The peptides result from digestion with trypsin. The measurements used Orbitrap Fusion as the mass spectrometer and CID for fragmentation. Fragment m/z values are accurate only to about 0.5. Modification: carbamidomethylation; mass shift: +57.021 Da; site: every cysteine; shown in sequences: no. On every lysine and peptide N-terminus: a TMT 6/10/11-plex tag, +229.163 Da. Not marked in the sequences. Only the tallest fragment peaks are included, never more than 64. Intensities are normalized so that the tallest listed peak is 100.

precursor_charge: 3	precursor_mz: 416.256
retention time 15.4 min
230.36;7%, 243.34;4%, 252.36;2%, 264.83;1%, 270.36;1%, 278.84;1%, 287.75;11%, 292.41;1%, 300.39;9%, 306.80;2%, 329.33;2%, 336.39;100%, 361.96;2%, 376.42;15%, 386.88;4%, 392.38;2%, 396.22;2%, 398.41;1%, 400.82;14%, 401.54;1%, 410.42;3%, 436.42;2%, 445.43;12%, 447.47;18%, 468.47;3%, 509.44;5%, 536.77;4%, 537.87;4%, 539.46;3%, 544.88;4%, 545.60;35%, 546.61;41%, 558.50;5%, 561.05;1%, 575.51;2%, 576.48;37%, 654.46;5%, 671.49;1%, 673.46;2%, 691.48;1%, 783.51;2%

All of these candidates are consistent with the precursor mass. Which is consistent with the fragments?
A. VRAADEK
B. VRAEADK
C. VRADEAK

Candidate C, VRADEAK. Matching b and y ions: 6 for A, 6 for B and 11 for C.

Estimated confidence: high, 99%
Fragment annotation: 243.34 b2 2+; 336.39 b4 2+; 376.42 y1; 400.82 b5 2+; 410.42 p-H2O 3+; 447.47 y2; 468.47 b2-NH3; 539.46 b3-NH3; 558.50 y3-H2O; 576.48 y3; 654.46 b4-NH3; 673.46 y4-H2O; 783.51 b5-NH3